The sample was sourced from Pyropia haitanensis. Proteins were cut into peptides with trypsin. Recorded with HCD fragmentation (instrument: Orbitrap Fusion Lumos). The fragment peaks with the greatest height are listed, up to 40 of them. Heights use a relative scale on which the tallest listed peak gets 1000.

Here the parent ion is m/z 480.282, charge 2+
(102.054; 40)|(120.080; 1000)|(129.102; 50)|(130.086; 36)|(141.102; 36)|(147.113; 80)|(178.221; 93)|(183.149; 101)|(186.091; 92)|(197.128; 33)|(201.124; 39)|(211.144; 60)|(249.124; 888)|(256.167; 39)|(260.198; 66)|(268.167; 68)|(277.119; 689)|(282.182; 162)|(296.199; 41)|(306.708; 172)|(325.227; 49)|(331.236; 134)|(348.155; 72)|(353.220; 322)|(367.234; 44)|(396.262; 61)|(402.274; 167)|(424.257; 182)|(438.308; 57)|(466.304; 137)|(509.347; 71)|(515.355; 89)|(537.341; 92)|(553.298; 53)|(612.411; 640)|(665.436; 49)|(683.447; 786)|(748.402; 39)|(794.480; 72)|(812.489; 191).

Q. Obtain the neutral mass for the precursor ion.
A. (m/z − 1.00728) × 2 = 958.549 Da.

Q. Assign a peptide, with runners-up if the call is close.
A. FEAPLAALK
Confidence: 99%

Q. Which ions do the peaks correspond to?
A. 102.054 -> Imm-E; 120.080 -> Imm-F; 129.102 -> y1-H2O; 130.086 -> y1-NH3; 147.113 -> y1; 183.149 -> internal PL-CO; 211.144 -> internal PL; 249.124 -> a2; 256.167 -> internal LAA; 260.198 -> y2; 277.119 -> b2; 282.182 -> internal APL; 306.708 -> y6²⁺; 331.236 -> y3; 348.155 -> b3; 353.220 -> internal APLA; 402.274 -> y4; 466.304 -> internal PLAAL; 515.355 -> y5; 612.411 -> y6; 683.447 -> y7; 794.480 -> y8-H2O; 812.489 -> y8

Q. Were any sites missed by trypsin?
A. Count: 0.